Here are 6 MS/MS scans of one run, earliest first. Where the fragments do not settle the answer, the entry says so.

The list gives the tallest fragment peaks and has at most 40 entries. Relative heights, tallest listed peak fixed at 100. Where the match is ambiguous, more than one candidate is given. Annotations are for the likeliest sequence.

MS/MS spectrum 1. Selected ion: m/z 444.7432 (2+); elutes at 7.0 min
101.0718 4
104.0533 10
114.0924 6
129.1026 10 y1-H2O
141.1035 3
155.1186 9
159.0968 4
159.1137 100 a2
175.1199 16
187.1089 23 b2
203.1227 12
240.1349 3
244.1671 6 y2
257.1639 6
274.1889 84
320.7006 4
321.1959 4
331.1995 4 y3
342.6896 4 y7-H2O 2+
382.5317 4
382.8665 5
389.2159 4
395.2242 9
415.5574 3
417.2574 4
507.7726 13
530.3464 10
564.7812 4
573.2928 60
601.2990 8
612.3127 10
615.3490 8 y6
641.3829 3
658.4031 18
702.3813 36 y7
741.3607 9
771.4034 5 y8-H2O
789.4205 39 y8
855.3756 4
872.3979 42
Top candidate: VSSGLNSPK, more likely than not
Neutral mass: 887.472 Da

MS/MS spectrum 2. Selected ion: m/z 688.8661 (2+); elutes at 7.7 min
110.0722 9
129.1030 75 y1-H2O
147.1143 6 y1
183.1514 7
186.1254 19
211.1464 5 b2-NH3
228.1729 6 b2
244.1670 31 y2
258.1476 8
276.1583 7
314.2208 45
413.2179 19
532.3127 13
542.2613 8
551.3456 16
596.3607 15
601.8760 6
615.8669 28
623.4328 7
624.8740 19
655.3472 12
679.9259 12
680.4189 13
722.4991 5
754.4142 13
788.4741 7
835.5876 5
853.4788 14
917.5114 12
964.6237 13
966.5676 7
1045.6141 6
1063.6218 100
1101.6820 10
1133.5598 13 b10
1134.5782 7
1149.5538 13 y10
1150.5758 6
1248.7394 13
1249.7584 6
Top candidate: VKSQVNQAYDPK, more likely than not
Neutral mass: 1375.718 Da
Probable second peptide in the scan: KGKPIVVLEHEK/2 at m/z 688.92, with b2 at 186.1254, y2 at 276.1583, b3 at 314.2208, y3 at 413.2179, y4 at 542.2613, y5 at 655.3472, b7 at 722.4991, y6 at 754.4142, y7 at 853.4788, b9 at 964.6237, y8 at 966.5676, y9 at 1063.6218, b10 at 1101.6820, y11 at 1248.7394

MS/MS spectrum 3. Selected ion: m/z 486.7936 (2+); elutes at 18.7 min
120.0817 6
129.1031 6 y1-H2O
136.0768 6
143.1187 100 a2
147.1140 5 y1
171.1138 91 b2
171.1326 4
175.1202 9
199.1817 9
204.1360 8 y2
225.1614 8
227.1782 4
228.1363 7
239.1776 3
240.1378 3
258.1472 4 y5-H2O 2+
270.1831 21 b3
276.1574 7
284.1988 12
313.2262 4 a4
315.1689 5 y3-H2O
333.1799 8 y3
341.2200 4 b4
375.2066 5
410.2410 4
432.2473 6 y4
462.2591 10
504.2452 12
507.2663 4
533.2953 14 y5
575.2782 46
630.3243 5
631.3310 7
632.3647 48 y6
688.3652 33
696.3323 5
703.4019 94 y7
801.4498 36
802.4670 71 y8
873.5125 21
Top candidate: GLVAVTVEGK, almost certain
PTMs: none | Intensity explained: 65% | Cleavages seen: 8 of 9 | Neutral mass: 971.573 Da
Probable second peptide in the scan: AVLLAEAER/2 at m/z 486.28, with y1 at 175.1202, b3 at 284.1988, y4 at 504.2452, y5 at 575.2782, y6 at 688.3652, y7 at 801.4498

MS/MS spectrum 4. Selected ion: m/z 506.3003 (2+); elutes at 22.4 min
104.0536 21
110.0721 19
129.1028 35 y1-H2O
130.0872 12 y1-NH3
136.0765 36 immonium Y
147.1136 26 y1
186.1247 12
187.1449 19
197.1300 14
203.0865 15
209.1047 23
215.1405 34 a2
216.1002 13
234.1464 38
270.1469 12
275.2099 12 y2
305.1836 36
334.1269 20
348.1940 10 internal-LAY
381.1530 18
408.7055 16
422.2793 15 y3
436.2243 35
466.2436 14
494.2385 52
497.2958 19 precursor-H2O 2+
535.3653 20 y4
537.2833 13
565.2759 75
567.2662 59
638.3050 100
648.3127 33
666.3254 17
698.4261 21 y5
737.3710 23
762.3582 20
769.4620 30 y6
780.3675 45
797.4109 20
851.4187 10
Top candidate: ELAYLFKK, almost certain
PTMs: none | Intensity explained: 25% | Cleavages seen: 6 of 7 | Neutral mass: 1010.586 Da
Probable second peptide in the scan: AHGDLATNVAMMASK/3 at m/z 506.25, with b2 at 209.1047, y2 at 234.1464, y3 at 305.1836, b4 at 381.1530, y4 at 436.2243, b5 at 494.2385, b6 at 565.2759, y5 at 567.2662, y6 at 638.3050, b7 at 666.3254, y7 at 737.3710, b8 at 780.3675, y8 at 851.4187

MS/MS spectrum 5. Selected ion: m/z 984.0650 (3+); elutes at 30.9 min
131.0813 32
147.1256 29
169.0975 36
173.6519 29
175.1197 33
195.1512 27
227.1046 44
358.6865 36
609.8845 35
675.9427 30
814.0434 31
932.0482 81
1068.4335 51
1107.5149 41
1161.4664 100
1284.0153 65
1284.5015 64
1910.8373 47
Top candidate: unidentified
Neutral mass: 2949.173 Da

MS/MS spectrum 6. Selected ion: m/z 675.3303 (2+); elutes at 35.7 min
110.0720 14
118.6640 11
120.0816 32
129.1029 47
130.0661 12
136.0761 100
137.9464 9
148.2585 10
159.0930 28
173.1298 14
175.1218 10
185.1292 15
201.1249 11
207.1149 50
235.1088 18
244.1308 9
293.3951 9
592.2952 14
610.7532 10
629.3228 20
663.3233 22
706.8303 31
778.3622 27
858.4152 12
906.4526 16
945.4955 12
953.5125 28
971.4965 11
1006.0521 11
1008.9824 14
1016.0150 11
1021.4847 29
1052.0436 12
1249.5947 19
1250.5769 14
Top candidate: unidentified
Neutral mass: 1348.646 Da

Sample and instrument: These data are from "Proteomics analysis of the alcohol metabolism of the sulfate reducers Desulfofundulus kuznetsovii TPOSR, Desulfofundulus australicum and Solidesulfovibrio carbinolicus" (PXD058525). Recorded for this sample: material: cells; genotype: wild type; treatment: electron donor: ethanol; dose: 20 mM; medium: sulfate basal medium with cobalt and vitamin B12; time: mid-exponential phase. Digested with trypsin. Tandem mass spectra were obtained on Orbitrap Exploris 480 by means of HCD fragmentation.